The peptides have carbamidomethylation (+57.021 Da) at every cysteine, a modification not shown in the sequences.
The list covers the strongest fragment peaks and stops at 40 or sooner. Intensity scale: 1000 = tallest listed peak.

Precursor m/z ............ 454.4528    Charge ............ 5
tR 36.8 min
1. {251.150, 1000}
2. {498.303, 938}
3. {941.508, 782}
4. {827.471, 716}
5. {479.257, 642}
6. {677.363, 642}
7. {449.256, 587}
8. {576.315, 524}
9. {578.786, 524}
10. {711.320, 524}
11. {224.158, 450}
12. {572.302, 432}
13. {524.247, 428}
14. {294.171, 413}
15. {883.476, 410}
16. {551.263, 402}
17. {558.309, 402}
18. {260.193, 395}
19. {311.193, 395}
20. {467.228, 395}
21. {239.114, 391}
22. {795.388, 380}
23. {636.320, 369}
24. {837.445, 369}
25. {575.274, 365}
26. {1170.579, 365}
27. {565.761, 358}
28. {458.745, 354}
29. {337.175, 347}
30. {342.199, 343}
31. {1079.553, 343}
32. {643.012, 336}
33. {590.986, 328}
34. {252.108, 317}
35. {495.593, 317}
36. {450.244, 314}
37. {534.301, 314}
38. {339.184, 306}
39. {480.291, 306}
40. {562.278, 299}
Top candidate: ISVTPLHIDLTHNETVHTLK
How sure: uncertain
Runners-up: nothing close
Observed mass: 2267.228 Da
Assignments: {"260.193": "y(2)", "480.291": "b(5)-18", "498.303": "y(4)", "590.986": "b(16)(3+)", "827.471": "y(7)", "941.508": "y(8)"}

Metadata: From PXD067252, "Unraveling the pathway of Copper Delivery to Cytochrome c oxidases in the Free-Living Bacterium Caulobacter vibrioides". The specimen is from Caulobacter vibrioides NA1000. Experimental condition: strain: NA1000; material: whole cells. Proteolysis was carried out with trypsin. Mass spectrometer: timsTOF Pro.